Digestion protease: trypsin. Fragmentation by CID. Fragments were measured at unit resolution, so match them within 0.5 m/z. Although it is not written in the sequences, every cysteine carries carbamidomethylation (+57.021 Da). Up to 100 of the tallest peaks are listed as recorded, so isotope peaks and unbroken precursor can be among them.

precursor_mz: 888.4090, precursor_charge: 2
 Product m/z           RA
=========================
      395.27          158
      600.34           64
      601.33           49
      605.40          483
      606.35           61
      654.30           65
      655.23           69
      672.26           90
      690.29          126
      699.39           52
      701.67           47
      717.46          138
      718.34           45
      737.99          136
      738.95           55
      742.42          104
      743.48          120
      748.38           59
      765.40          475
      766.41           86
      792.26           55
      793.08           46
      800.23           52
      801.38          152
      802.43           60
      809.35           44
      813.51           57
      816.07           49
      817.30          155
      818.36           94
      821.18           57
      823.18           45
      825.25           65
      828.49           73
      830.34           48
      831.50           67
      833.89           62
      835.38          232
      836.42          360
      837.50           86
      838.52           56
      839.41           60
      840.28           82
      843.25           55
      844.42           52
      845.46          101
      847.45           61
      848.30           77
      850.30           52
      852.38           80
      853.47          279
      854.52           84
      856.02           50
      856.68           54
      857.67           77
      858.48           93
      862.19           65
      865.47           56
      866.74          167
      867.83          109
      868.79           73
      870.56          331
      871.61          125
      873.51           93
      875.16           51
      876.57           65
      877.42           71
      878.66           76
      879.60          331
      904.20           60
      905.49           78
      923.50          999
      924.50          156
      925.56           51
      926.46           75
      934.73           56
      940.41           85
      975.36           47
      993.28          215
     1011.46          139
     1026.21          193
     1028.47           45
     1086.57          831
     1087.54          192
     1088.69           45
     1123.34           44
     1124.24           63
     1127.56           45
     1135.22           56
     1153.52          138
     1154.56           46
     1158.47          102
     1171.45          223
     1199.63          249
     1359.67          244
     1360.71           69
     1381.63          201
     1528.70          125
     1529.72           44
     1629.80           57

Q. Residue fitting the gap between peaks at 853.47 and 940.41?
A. gap=86.94; residue=serine (S); residue mass=87.03

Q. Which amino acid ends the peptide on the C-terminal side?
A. That is lysine (K).

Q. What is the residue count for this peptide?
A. 16 residues long.

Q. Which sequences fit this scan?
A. SSGGQCLYSACPIFTK
Confidence in the match: 99%

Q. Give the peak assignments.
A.
- 395.27: y3+
- 605.40: y5+
- 765.40: y6+
- 836.42: y7+
- 923.50: y8+
- 1086.57: y9+
- 1199.63: y10+
- 600.34: y10++
- 1359.67: y11+
- 801.38: y14++
- 690.29: b7+
- 853.47: b8+
- 940.41: b9+
- 1011.46: b10+
- 1171.45: b11+
- 1381.63: b13+
- 1528.70: b14+
- 1629.80: b15+
- 748.38: y6-NH3+
- 905.49: y8-H2O+
- 672.26: b7-H2O+
- 835.38: b8-H2O+
- 1153.52: b11-H2O+
- 879.60: prec-H2O++
- 606.35: y5+ M+1
- 766.41: y6+ M+1
- 837.50: y7+ M+1
- 854.52: b8+ M+1
- 924.50: y8+ M+1
- 1087.54: y9+ M+1
- 1360.71: y11+ M+1
- 1529.72: b14+ M+1